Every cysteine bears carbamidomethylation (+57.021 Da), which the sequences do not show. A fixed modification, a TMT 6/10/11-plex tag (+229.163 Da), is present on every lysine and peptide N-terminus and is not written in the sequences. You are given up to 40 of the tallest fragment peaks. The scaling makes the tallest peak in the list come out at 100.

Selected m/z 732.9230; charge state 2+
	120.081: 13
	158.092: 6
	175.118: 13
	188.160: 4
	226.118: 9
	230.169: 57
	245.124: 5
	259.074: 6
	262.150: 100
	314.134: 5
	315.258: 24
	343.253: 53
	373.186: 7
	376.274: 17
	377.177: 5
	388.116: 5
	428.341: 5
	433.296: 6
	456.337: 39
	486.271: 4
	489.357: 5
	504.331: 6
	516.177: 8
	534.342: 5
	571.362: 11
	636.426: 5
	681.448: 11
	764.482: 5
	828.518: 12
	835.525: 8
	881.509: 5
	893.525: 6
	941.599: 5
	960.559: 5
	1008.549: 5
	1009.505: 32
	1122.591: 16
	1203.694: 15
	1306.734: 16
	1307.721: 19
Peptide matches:
  ILPQFIFN[+0.9840]SR, secure, 99%
Modifications: deamidation on N8 | Formula: C67[13C]4H110N15[15N]O17 | Calculated monoisotopic mass: 1463.8339 Da | Mass error: -1.7 ppm | Matched intensity: 74% | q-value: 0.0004 | From protein: Eukaryotic translation initiation factor 5B (EIF5B, A0A8V0YTY9) | Location: 1113-1122 | Species: Gallus gallus | Measured neutral mass: 1463.831 Da | Order not fixed by the main ion series: P3-Q4
Fragment assignments:
120.08,imm F
158.09,y(1)-NH3
175.12,y(1)
226.12,internal PQ
230.17,cleaved tag
245.12,y(2)-NH3
262.15,y(2)
315.26,a(1)
343.25,b(1)
373.19,internal PQF
377.18,y(3)
428.34,a(2)
456.34,b(2)
486.27,internal LPQF
681.45,b(4)
828.52,b(5)
941.60,b(6)
1009.51,y(8)
1122.59,y(9)
1203.69,b(8)

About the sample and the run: The sample derives from Gallus gallus. Experimental condition: strain: specific-pathogen-free chicken; material: bursa of Fabricius; fraction: 5. Digestion: trypsin. Setup: Q Exactive Plus, HCD.